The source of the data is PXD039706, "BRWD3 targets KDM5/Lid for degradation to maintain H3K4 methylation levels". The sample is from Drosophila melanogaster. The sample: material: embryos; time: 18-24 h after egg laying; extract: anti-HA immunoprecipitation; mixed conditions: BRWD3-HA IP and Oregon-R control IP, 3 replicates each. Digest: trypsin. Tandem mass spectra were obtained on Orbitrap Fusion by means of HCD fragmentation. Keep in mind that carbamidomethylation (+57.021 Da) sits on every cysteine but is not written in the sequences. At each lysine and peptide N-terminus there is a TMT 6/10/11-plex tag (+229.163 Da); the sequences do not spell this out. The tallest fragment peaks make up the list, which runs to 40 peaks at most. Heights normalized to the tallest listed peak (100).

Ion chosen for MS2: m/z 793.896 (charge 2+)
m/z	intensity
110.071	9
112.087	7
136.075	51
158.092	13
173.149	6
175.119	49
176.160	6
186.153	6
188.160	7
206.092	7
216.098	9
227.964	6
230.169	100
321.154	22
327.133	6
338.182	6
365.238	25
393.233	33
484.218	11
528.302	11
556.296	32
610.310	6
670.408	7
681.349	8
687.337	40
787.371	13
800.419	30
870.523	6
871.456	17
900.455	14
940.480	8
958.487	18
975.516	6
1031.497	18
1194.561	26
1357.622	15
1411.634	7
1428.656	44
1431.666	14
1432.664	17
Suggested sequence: YYMLASQYYR [99%]
Monoisotopic mass: 1585.7802 Da
Intensity explained: 76%
Cleavages seen: 8 of 9
Protein match: 26S proteasome non-ATPase regulatory subunit 13 (Rpn9, Q7KMP8)
Precursor neutral mass: 1585.777 Da
Order taken from the database: Q7-Y8
What each peak is:
112.087 → imm R-NH3
136.075 → imm Y
158.092 → y1-NH3+
175.119 → y1+
216.098 → int. SQ
230.169 → intact tag
321.154 → y2-NH3+
327.133 → int. YY
338.182 → y2+
365.238 → a1+
393.233 → b1+
484.218 → y3-NH3+
528.302 → a2+
556.296 → b2+
687.337 → b3+
787.371 → y6+
800.419 → b4+
871.456 → b5+
900.455 → y7+
940.480 → b6-H2O+
958.487 → b6+
1031.497 → y8+
1194.561 → y9+